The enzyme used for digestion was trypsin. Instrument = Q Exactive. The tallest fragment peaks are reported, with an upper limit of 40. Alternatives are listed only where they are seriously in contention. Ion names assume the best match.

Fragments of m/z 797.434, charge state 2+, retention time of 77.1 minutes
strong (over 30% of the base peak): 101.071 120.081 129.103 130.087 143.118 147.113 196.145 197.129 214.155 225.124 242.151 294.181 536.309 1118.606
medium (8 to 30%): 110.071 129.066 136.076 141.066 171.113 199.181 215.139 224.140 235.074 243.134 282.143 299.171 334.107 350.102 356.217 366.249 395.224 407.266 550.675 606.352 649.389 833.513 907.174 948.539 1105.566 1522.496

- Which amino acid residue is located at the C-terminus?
  K (lysine).

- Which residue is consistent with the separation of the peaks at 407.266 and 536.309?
  The residue matching the gap of 129.043 is glutamate (E), residue mass 129.043.

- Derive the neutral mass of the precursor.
  That works out to 1592.853 Da: (m/z − 1.00728) × 2.

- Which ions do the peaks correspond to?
  147.11 y1+ +K, 294.18 y2+ +F, 407.27 y3+ +I, 536.31 y4+ +E, 649.39 y5+ +L, 833.51 y7+ +AL, 948.54 y8+ +D, 242.15 b2+ +QL, 299.17 b3+ +G, 129.10 y1-H2O+, 130.09 y1-NH3+, 1118.61 y10-CH4SO+, 224.14 b2-H2O+, 225.12 b2-NH3+, 282.14 b3-NH3+, 395.22 b4-NH3+, 101.07 a1+, 214.16 a2+, 143.12 int(LG-CO), 171.11 int(LG), 215.14 int(LE-CO), 235.07 int(SM[Oxidation]), 243.13 int(LE), 334.11 int(M[Oxidation]DA), 350.10 int(SM[Oxidation]D), 356.22 int(LLE), 120.08 imm F

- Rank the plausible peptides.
  #1 QLGLSM[Oxidation]DALLEIFK | 0.99

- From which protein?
  Basic membrane protein (tpn39b, A0A0B7GTT8, Treponema phagedenis), residues 255 to 268.

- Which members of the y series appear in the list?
  y1, y2, y3, y4, y5, y7 and y8.

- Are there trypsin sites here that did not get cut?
  It has none.